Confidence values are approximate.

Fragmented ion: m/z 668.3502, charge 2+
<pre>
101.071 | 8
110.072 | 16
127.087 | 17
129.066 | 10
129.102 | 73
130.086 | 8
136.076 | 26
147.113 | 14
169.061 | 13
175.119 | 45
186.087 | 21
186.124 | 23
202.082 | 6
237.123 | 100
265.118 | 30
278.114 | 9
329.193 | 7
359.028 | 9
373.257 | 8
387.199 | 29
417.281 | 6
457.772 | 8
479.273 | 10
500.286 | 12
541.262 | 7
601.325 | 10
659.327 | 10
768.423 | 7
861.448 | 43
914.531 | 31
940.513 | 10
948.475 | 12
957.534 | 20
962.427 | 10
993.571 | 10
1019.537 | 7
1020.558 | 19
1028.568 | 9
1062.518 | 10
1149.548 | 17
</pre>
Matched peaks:
| m/z | ion |
|---|---|
| 147.113 | y1 +K |
| 417.281 | y3 +K(carb)V |
| 957.534 | y8 |
| 479.273 | y8++ |
| 265.118 | b2 +TY |
| 129.102 | y1-H2O |
| 130.086 | y1-NH3 |
| 940.513 | y8-NH3 |
| 237.123 | a2 |
| 541.262 | int(PDTNL) |
| 136.076 | immonium Y |
Match: TYNPDTNLK(carb)VK (0.40)

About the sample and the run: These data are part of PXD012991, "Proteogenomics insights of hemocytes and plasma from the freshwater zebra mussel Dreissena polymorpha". This sample is of Dreissena polymorpha origin. The protein sample was treated with trypsin for digestion. Data acquired on Q Exactive.